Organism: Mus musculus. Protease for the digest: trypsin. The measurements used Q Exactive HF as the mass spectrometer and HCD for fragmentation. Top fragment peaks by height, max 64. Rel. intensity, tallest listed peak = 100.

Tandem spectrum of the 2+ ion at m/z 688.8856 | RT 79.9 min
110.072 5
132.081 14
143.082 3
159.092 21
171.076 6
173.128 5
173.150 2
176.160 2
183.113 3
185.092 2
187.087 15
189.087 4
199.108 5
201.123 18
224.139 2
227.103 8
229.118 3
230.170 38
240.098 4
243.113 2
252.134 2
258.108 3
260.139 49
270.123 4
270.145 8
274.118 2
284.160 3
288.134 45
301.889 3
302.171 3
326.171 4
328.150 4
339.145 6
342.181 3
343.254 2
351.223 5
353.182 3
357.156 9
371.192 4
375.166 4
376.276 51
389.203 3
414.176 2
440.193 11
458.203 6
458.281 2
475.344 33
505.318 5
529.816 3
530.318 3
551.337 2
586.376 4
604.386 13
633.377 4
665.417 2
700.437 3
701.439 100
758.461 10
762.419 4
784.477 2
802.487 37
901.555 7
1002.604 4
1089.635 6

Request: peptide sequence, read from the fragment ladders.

The neutral mass of the precursor (m/z 688.8856, 2+) is 1375.757 Da.

Start at 19.018 (water plus a proton) and follow the y series from the C-terminus:
y1 376.276: +357.258 = K(+229.16)
y2 475.344: +99.068 = V
y3 604.386: +129.042 = E
y4 701.439: +97.053 = P
y5 802.487: +101.048 = T
y6 901.555: +99.068 = V
y7 1002.604: +101.049 = T
y8 1089.635: +87.031 = S
From the final y ion to the whole peptide (MH+): 287.13 = maybe M + R, or T + W; order not shown

b-ion ladder, read starting at the N-terminus, from a single proton (1.007):
b2 288.134: +287.127 = maybe M + R, or T + W; order not shown
b3 375.166: +87.032 = S

These singly charged ions give only part of the sequence: [287.127]STVTPEVK[TMT6plex].

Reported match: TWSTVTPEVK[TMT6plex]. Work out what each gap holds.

TW weighs 287.127, for the gap of 287.127.
The peptide's calculated mass is 1375.755 Da.

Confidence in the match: 99%
Ion assignments: 159.09 is immonium W, 171.08 is internal ST-H2O, 173.13 is internal TV-CO, 183.11 is internal TV-H2O, 189.09 is internal ST, 199.11 is internal TP, 201.12 is internal TV, 227.10 is internal PE, 229.12 is internal EV, 230.17 is whole tag, 260.14 is a2, 270.12 is b2-H2O, 274.12 is internal WS, 284.16 is internal TVT-H2O, 288.13 is b2, 302.17 is internal TVT, 326.17 is internal PEV, 328.15 is internal TPE, 357.16 is b3-H2O, 375.17 is b3, 376.28 is y1, 389.20 is internal STVT, 458.20 is b4-H2O, 475.34 is y2, 586.38 is y3-H2O, 604.39 is y3, 701.44 is y4, 784.48 is y5-H2O, 802.49 is y5, 901.56 is y6, 1002.60 is y7, 1089.64 is y8